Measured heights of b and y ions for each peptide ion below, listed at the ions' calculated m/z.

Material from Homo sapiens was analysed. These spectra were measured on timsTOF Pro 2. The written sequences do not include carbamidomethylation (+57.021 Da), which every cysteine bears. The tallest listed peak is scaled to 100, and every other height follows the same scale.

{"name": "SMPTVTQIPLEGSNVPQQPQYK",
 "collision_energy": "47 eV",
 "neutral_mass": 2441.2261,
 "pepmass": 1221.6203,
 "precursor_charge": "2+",
 "peakList": [[310.18,26,"y2"],[516.25,39,"b5"],[535.29,100,"y4"],[617.30,13,"b6"],[745.35,37,"b7"],[791.40,10,"y6"],[858.44,44,"b8"],[888.46,49,"y7"],[955.49,11,"b9"],[1101.57,21,"y9"],[1584.80,32,"y14"]]}

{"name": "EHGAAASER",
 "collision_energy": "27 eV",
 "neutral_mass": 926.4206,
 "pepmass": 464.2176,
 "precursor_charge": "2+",
 "peakList": [[267.11,81,"b2"],[462.23,78,"y4"],[466.20,52,"b5"],[533.27,12,"y5"],[604.30,49,"y6"],[661.33,100,"y7"]]}

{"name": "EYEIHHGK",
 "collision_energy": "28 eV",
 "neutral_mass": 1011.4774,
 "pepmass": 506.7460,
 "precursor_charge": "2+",
 "peakList": [[293.11,27,"b2"],[341.19,98,"y3"],[478.25,100,"y4"],[535.24,91,"b4"],[591.34,70,"y5"],[672.30,59,"b5"],[720.38,57,"y6"],[866.38,45,"b7"]]}

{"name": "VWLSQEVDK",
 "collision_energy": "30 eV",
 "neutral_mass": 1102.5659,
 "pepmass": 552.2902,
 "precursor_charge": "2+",
 "peakList": [[262.14,38,"y2"],[286.15,61,"b2"],[361.21,38,"y3"],[399.24,46,"b3"],[486.27,33,"b4"],[490.25,48,"y4"],[618.31,22,"y5"],[705.34,51,"y6"],[743.37,47,"b6"],[818.43,100,"y7"],[1004.50,21,"y8"]]}

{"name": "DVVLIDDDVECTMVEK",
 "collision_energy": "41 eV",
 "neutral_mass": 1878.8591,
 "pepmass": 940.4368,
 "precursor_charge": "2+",
 "peakList": [[215.10,31,"b2"],[276.16,28,"y2"],[314.17,100,"b3"],[375.22,5,"y3"],[427.26,68,"b4"],[506.26,15,"y4"],[540.34,21,"b5"],[607.31,17,"y5"],[655.37,7,"b6"],[767.34,27,"y6"],[770.39,12,"b7"],[885.42,10,"b8"],[896.39,29,"y7"],[984.49,13,"b9"],[995.45,14,"y8"],[1110.48,5,"y9"],[1225.51,12,"y10"],[1340.53,10,"y11"],[1453.62,11,"y12"]]}

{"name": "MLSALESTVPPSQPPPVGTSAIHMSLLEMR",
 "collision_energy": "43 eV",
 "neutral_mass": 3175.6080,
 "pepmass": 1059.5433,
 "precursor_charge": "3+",
 "peakList": [[440.22,52,"y7²⁺"],[1074.55,24,"y20²⁺"],[1223.14,100,"y23²⁺"]]}

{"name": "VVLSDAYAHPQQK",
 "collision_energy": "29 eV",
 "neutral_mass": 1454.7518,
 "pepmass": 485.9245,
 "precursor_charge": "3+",
 "peakList": [[275.17,40,"y2"],[319.17,27,"y5²⁺"],[403.23,28,"y3"],[436.22,31,"y7²⁺"],[471.74,32,"y8²⁺"],[500.28,100,"y4"],[529.26,46,"y9²⁺"],[572.77,54,"y10²⁺"],[629.31,42,"y11²⁺"],[637.34,43,"y5"],[708.38,34,"y6"],[871.44,18,"y7"],[942.48,7,"y8"],[1057.51,14,"y9"],[1144.54,32,"y10"]]}

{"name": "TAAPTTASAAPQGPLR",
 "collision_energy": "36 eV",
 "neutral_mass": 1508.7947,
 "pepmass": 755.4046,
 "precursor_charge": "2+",
 "peakList": [[244.13,35,"b3"],[385.26,22,"y3"],[442.23,24,"b5"],[442.28,16,"y4"],[543.28,32,"b6"],[614.31,32,"b7"],[667.39,100,"y6"],[701.35,58,"b8"],[738.43,46,"y7"],[772.38,35,"b9"],[809.46,11,"y8"],[843.42,66,"b10"],[896.49,63,"y9"],[967.53,44,"y10"],[1068.58,44,"y11"],[1169.63,44,"y12"],[1266.68,13,"y13"]]}

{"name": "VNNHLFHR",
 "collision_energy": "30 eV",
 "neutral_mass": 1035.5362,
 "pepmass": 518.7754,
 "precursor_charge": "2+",
 "peakList": [[214.12,37,"b2"],[312.18,80,"y2"],[328.16,58,"b3"],[459.25,68,"y3"],[465.22,47,"b4"],[572.33,100,"y4"],[578.30,50,"b5"],[709.39,49,"y5"],[725.37,36,"b6"],[823.43,46,"y6"],[937.48,10,"y7"]]}

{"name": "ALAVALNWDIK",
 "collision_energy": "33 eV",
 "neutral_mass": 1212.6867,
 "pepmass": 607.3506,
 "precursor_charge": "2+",
 "peakList": [[256.17,35,"b3"],[260.20,25,"y2"],[355.23,47,"b4"],[375.22,25,"y3"],[426.27,24,"b5"],[561.30,47,"y4"],[675.35,59,"y5"],[788.43,50,"y6"],[839.48,5,"b8"],[859.47,100,"y7"],[958.54,72,"y8"],[1029.57,56,"y9"],[1142.66,24,"y10"]]}

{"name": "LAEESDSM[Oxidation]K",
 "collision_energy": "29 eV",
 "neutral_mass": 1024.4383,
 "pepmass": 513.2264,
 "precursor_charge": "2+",
 "peakList": [[294.15,11,"y2"],[314.17,49,"b3"],[381.18,24,"y3"],[496.21,12,"y4"],[530.25,25,"b5"],[583.24,60,"y5"],[712.28,54,"y6"],[841.32,100,"y7"],[912.36,38,"y8"]]}

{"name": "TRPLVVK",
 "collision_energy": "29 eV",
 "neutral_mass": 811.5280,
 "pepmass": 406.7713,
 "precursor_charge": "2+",
 "peakList": [[246.18,49,"y2"],[345.25,48,"y3"],[468.29,70,"b4"],[567.36,100,"b5"],[666.43,15,"b6"]]}

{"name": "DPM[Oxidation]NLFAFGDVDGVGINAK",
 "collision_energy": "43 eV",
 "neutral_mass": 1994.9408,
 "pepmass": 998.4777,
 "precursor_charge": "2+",
 "peakList": [[332.19,100,"y3"],[360.12,43,"b3"],[445.28,41,"y4"],[474.17,41,"b4"],[502.30,59,"y5"],[587.25,14,"b5"],[601.37,57,"y6"],[658.39,32,"y7"],[734.32,64,"b6"],[773.42,58,"y8"],[805.35,38,"b7"],[952.42,84,"b8"],[1044.53,36,"y11"],[1191.60,38,"y12"],[1409.71,61,"y14"]]}

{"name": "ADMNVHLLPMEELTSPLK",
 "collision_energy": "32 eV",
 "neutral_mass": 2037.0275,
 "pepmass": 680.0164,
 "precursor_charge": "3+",
 "peakList": [[357.25,49,"y3"],[394.23,30,"y7²⁺"],[444.28,47,"y4"],[447.73,18,"b8²⁺"],[496.26,34,"b9²⁺"],[524.27,47,"y9²⁺"],[531.22,6,"b5"],[545.33,29,"y5"],[561.78,36,"b10²⁺"],[572.80,100,"y10²⁺"],[658.41,37,"y6"],[668.28,48,"b6"],[690.82,16,"b12²⁺"],[747.36,21,"b13²⁺"],[754.41,30,"y13²⁺"],[781.37,23,"b7"],[787.46,79,"y7"],[797.88,13,"b14²⁺"],[894.45,6,"b8"],[916.50,20,"y8"],[984.00,23,"y17²⁺"],[1047.54,13,"y9"],[1144.59,26,"y10"],[1251.59,6,"b11"]]}